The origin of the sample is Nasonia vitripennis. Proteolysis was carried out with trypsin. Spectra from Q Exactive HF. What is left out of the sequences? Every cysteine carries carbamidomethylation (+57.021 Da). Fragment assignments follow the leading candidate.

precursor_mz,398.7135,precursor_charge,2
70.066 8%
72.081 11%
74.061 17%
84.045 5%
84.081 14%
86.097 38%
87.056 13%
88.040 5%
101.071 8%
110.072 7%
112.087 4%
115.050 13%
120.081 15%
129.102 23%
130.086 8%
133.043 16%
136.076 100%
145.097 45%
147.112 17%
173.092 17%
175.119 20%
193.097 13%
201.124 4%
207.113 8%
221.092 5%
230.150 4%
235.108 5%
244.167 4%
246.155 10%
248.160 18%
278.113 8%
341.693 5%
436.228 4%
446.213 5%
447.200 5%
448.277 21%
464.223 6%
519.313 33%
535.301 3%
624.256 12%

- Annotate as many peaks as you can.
  147.112 y1 +K, 248.160 y2 +T, 448.277 y4 +SI, 519.313 y5 +A, 341.693 y6 2+ +Y, 115.050 b2 +GG, 278.113 b3 +Y, 129.102 y1-H2O, 130.086 y1-NH3, 230.150 y2-H2O, 87.056 a2, 193.097 internal-GY-CO, 201.124 internal-SI, 207.113 internal-YA-CO, 221.092 internal-GY, 235.108 internal-YA, 74.061 imm T, 84.081 imm K-NH3, 86.097 imm L/I, 136.076 imm Y

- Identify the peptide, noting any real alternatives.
  GGYASITK, 99%

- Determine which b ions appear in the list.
  b2 and b3.

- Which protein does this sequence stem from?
  Salivary secreted peptide (103317398, A0A7M7HEK5), residues 80 to 87.

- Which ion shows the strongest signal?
  Ion imm Y is the peak at m/z 136.076: the immonium ion of tyrosine.

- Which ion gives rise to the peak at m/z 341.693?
  The ion y6 2+ gives the peak at m/z 341.693; it corresponds to the last 6 residues (YASITK), charge 2+.